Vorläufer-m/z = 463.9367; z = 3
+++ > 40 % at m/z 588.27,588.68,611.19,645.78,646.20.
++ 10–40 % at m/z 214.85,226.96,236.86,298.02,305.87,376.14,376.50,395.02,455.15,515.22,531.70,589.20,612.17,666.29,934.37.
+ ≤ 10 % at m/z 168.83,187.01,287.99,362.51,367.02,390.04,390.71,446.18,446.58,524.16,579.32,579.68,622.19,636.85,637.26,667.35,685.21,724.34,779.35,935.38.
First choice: VDLKPLISETFK (very strong)
Molecular formula: C65H108N14O19 | Calculated mass: 1388.7915 Da | Error: -2.3 ppm | Intensity explained: 56% | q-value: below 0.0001 | Precursor neutral mass: 1388.788 Da
Matched peaks:
ion	m/z
y10++	588.27
y11++	645.78
y5	611.19
b6	666.29
y5 M+1	612.17
y8	934.37
b2	214.85
y9++	531.70
y3	395.02
b7++	390.04
b7	779.35
b6 M+1	667.35
y6++	362.51
b11++	622.19
y6	724.34
y10-H2O++	579.32
a2	187.01
y4	524.16
y11-H2O++	636.85
y8 M+1	935.38

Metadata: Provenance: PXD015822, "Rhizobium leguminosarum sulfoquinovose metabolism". The sample was sourced from Rhizobium cf. leguminosarum. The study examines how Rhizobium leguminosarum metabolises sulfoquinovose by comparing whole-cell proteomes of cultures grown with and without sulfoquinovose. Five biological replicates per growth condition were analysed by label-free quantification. Conditions of this sample: material: whole cell lysate; treatment: sulfoquinovose. Protease for the digest: trypsin. Which instrument and fragmentation? LTQ Orbitrap Elite and CID. Fragment m/z values are accurate only to about 0.5.